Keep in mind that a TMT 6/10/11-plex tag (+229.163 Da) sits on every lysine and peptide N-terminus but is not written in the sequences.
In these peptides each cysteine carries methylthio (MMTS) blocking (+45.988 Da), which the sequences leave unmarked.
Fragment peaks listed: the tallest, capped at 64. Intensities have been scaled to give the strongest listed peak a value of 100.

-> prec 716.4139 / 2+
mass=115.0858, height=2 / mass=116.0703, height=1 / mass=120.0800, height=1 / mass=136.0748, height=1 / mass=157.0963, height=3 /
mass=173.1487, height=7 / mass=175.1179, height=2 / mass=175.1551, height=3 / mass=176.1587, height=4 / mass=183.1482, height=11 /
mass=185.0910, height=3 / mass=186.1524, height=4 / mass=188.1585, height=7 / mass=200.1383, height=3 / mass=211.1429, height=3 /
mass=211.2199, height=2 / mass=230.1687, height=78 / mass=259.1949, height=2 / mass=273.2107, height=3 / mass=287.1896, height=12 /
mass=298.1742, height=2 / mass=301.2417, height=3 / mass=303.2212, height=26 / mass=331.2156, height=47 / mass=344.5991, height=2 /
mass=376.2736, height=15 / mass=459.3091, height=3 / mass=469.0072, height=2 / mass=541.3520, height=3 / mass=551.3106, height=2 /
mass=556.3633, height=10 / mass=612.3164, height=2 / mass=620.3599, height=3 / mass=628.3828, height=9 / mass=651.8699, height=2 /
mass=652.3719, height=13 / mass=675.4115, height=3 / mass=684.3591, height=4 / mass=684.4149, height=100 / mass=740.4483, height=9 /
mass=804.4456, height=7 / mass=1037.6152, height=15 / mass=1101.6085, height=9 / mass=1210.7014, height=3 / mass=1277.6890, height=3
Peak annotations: 376.27 y1, 620.36 y3, 804.45 y5, 1101.61 y8, 551.31 y8^2, 331.22 b1, 541.35 b3, 628.38 b4, 459.31 y2-64, 556.36 y3-64, 740.45 y5-64, 1037.62 y8-64, 303.22 a1, 684.41 prec-64^2, 298.17 internal PLS, 230.17 cleaved tag
Call: TPLSPSPM[+15.9949]K
P(correct): 98%
Elemental formula: C58[13C]8H112N12[15N]2O18S; Monoisotopic mass: 1430.8209 Da; Mass error: -5.3 ppm; Explained intensity: 74%; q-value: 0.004

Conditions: Species listed for the study: Mus musculus and Rattus norvegicus. Proteins were digested with trypsin. Source instrument: Q Exactive HF.